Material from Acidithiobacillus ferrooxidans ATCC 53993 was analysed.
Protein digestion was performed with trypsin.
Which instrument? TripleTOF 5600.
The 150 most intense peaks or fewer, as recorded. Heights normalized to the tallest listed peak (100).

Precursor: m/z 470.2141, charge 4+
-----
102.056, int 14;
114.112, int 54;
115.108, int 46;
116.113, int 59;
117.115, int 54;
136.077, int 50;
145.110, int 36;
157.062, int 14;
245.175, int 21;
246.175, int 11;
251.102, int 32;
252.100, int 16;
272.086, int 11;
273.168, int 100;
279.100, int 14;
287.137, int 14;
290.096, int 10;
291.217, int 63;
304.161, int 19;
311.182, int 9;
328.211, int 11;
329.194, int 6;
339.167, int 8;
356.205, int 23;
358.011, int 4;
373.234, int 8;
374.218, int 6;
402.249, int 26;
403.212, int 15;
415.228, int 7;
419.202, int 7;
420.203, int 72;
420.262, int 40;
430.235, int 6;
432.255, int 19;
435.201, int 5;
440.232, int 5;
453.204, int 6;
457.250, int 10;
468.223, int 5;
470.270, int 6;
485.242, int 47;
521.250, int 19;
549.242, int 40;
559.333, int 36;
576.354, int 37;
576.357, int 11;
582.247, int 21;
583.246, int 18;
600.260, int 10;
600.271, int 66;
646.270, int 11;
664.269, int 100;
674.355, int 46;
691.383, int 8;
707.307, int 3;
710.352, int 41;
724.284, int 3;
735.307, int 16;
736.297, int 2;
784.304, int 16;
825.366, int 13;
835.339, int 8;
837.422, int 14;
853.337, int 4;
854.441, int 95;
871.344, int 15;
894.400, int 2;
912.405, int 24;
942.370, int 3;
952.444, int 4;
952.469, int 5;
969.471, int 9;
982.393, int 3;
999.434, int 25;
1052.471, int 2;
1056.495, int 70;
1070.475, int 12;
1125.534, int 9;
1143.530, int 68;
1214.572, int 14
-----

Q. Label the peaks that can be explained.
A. b1 273.168, b4 664.269, y5 854.441, b2 420.203, y7 1056.495, y8 1143.530, b4-CH4SO 600.271, y1 291.217, reporter ion 116.113, reporter ion 114.112, reporter ion 117.115, imm Y 136.077, y6++ 485.242, reporter ion 115.108, y4-NH3 674.355, y2 420.262, b3 549.242, tag ion 145.110, y3-NH3 559.333, y2-H2O 402.249, b2-CH4SO 356.205, a1 245.175, a3 521.250, b5 735.307, y9 1214.572, imm E 102.056, y5-NH3 837.422, y3 576.357, int. SSD-H2O 272.086, b4-H2O 646.270, int. SSD 290.096, y6 969.471, y8-H2O 1125.534, y4 691.383, y6-NH3 952.444, a5 707.307

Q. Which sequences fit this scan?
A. (+144.10)-QM(+15.99)EDASSDYDREK(+144.10) (prob. 99%)

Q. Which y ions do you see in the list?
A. y1, y2, y3, y4, y5, y6, y7, y8 and y9.

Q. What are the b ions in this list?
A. b1, b2, b3, b4 and b5.

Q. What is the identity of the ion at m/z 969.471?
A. The peak at m/z 969.471 belongs to y6, i.e. the last 6 residues (DYDREK), charge 1+.